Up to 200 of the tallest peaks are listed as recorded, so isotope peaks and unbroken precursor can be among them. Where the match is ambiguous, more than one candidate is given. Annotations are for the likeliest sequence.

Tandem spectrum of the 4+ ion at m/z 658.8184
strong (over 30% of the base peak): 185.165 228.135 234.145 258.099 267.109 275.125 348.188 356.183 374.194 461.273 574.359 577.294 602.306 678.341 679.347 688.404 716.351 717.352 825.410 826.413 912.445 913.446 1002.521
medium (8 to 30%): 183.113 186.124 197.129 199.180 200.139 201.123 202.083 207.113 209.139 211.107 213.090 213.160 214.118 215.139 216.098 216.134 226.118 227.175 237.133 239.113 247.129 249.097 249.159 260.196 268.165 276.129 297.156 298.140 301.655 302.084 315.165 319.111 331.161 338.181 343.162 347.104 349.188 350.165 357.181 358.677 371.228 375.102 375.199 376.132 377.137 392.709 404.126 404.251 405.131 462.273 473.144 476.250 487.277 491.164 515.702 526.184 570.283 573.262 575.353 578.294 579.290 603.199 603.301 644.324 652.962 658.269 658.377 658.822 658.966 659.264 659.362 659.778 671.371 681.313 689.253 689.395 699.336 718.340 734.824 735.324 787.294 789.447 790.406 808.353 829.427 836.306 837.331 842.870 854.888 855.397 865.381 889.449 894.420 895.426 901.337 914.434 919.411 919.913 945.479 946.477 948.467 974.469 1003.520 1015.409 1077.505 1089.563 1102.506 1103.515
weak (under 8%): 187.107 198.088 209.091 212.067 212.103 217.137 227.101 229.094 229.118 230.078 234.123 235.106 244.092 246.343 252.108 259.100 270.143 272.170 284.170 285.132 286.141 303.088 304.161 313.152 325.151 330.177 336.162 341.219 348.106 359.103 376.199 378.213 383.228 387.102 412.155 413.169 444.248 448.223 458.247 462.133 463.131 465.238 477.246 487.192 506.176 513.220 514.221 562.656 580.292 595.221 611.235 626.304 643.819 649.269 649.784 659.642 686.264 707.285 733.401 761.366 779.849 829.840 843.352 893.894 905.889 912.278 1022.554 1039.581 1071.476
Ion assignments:
- 234.15: y2+ +SK
- 348.19: y3+ +N
- 461.27: y4+ +L
- 574.36: y5+ +L
- 688.40: y6+ +N
- 789.45: y7+ +T
- 275.13: b2+ +HH
- 374.19: b3+ +V
- 487.28: b4+ +L
- 602.31: b5+ +D
- 301.66: b5++
- 716.35: b6+ +N
- 358.68: b6++
- 829.43: b7+ +I
- 315.17: b8+++ +N
- 734.82: b12++
- 808.35: b13++ +F
- 865.38: b14++ +N
- 216.13: y2-H2O+
- 330.18: y3-H2O+
- 331.16: y3-NH3+
- 444.25: y4-NH3+
- 671.37: y6-NH3+
- 779.85: y13-NH3++
- 893.89: y15-NH3++
- 356.18: b3-H2O+
- 350.17: b6-NH3++
- 1077.51: b18-H2O++
- 247.13: a2+
- 658.82: precursor++++
- 341.22: NLL internal
- 343.16: LDN internal
- 513.22: HNFN internal
- 526.18: NNC(cam)H internal
- 276.13: b2+ 13C
- 349.19: y3+ 13C
- 462.27: y4+ 13C
- 717.35: b6+ 13C
- 735.32: b12++ 13C
Assignment: HHVLDNINNC(cam)HNFNNTNLLNSK
Certainty: 0.99
Elemental formula: C110H170N38O36S | Theoretical neutral mass: 2631.2361 Da | Error: +3.2 ppm | Explained intensity: 30% | Cleavages seen: 16 of 21 | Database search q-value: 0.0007 | Source protein: Uncharacterized protein (PF3D7_0704300, A0A143ZVW7) | Residues: 711-732 | Protein's organism: Plasmodium falciparum | Observed mass: 2631.244 Da | Order taken from the database: N9-N12, S21-K22

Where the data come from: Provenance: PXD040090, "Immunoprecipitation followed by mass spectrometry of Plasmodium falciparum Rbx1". Species of origin: Plasmodium falciparum 3D7. Interaction partners of the Plasmodium falciparum RING-box protein Rbx1 were identified by Myc-Trap immunoprecipitation from parasites episomally expressing myc-tagged PfRbx1. Wild type D10 parasites processed the same way served as the control, with three experiments each. Recorded for this sample: genotype: episomal PfRbx1-myc expression; treatment: Myc-Trap immunoprecipitation; extract: anti-Myc immunoprecipitate eluate. Proteins were cut into peptides with trypsin. These are HCD spectra acquired on Q Exactive HF.